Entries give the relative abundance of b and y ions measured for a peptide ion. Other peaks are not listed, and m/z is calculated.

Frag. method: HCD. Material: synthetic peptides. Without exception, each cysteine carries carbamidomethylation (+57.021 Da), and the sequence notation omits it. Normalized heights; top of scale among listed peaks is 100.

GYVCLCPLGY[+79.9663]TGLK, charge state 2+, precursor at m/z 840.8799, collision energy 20
147.113 | 8 (y1); 221.092 | 7 (b2); 260.197 | 4 (y2); 317.218 | 5 (y3); 320.160 | 19 (b3)
418.266 | 8 (y4); 480.191 | 10 (b4); 593.275 | 36 (b5); 681.303 | 92 (y11++); 718.317 | 29 (y6)
730.838 | 43 (y12++); 753.306 | 46 (b6); 831.401 | 42 (y7); 928.454 | 100 (y8); 963.443 | 10 (b8)
1088.485 | 84 (y9); 1201.569 | 39 (y10); 1361.599 | 9 (y11)

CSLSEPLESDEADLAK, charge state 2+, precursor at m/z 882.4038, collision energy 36
147.113 | 12 (y1); 218.150 | 17 (y2); 248.070 | 91 (b2); 331.234 | 20 (y3); 361.154 | 59 (b3)
446.261 | 18 (y4); 448.186 | 11 (b4); 517.298 | 26 (y5); 577.229 | 3 (b5); 594.293 | 3 (y11++)
646.341 | 27 (y6); 761.368 | 13 (y7); 848.400 | 37 (y8); 977.442 | 35 (y9); 1090.526 | 15 (y10)
1187.579 | 100 (y11); 1316.622 | 8 (y12); 1403.654 | 13 (y13)

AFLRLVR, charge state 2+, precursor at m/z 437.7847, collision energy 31
175.119 | 100 (y1); 219.113 | 48 (b2); 244.653 | 1 (b4++); 272.190 | 5 (y4++); 274.187 | 14 (y2)
328.732 | 15 (y5++); 332.197 | 4 (b3); 387.271 | 32 (y3); 402.266 | 10 (y6++); 488.298 | 25 (b4)
543.373 | 2 (y4); 601.382 | 27 (b5); 656.457 | 5 (y5); 700.450 | 40 (b6)

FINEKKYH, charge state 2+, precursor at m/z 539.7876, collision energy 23
156.077 | 39 (y1); 261.160 | 29 (b2); 319.140 | 12 (y2); 409.711 | 77 (y6++); 466.253 | 26 (y7++)
504.245 | 14 (b4); 575.330 | 19 (y4); 632.340 | 10 (b5); 704.373 | 9 (y5); 760.435 | 14 (b6)
818.416 | 100 (y6); 923.499 | 53 (b7)

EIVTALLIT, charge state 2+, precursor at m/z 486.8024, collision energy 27
120.066 | 97 (y1); 233.150 | 40 (y2); 243.134 | 15 (b2); 514.287 | 27 (b5); 627.371 | 100 (b6)
740.455 | 54 (b7)

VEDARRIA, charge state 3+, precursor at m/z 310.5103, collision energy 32
203.139 | 2 (y2); 229.118 | 1 (b2); 258.174 | 59 (y4++); 293.693 | 100 (y5++); 351.206 | 14 (y6++)
359.240 | 10 (y3); 415.728 | 33 (y7++)

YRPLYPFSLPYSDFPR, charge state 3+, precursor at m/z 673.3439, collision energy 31
175.119 | 1 (y1); 272.172 | 3 (y2); 320.172 | 3 (b2); 347.190 | 3 (b5++); 395.716 | 8 (b6++)
419.240 | 15 (y3); 441.211 | 27 (y7++); 469.250 | 3 (b7++); 512.766 | 6 (b8++); 530.309 | 3 (b4)
534.267 | 3 (y4); 621.299 | 20 (y5); 693.372 | 39 (b5); 784.362 | 20 (y6); 881.415 | 100 (y7)
937.493 | 6 (b7); 994.499 | 5 (y8); 1024.525 | 20 (b8); 1081.531 | 9 (y9); 1137.609 | 15 (b9)

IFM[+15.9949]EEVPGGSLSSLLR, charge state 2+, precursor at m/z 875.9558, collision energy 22
175.119 | 2 (y1); 288.203 | 1 (y2); 408.195 | 5 (b3); 537.238 | 3 (b4); 575.351 | 2 (y5)
666.280 | 15 (b5); 688.435 | 1 (y6); 745.880 | 5 (y14++); 765.349 | 39 (b6); 819.414 | 2 (y15++)
832.489 | 1 (y8); 889.510 | 2 (y9); 986.563 | 100 (y10); 1085.631 | 10 (y11); 1214.674 | 3 (y12)
1343.717 | 4 (y13)

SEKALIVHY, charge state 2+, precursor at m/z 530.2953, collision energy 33
182.081 | 11 (y1); 217.082 | 17 (b2); 319.140 | 100 (y2); 345.177 | 5 (b3); 416.214 | 22 (b4)
418.208 | 25 (y3); 422.258 | 30 (y7++); 439.758 | 12 (b8++); 486.779 | 2 (y8++); 529.298 | 16 (b5)
531.293 | 13 (y4); 642.382 | 16 (b6); 644.377 | 23 (y5); 715.414 | 41 (y6); 741.451 | 26 (b7)
843.509 | 18 (y7); 878.509 | 2 (b8)

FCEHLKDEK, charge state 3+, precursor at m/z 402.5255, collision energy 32
147.113 | 50 (y1); 276.155 | 52 (y2); 287.608 | 4 (b4++); 308.106 | 10 (b2); 316.684 | 4 (y5++)
385.214 | 40 (y6++); 391.182 | 51 (y3); 408.197 | 7 (b6++); 437.149 | 4 (b3); 449.735 | 13 (y7++)
465.711 | 14 (b7++); 519.277 | 44 (y4); 529.750 | 100 (y8++); 574.208 | 13 (b4); 632.361 | 38 (y5)
687.292 | 3 (b5); 769.420 | 30 (y6); 898.463 | 2 (y7); 930.414 | 10 (b7)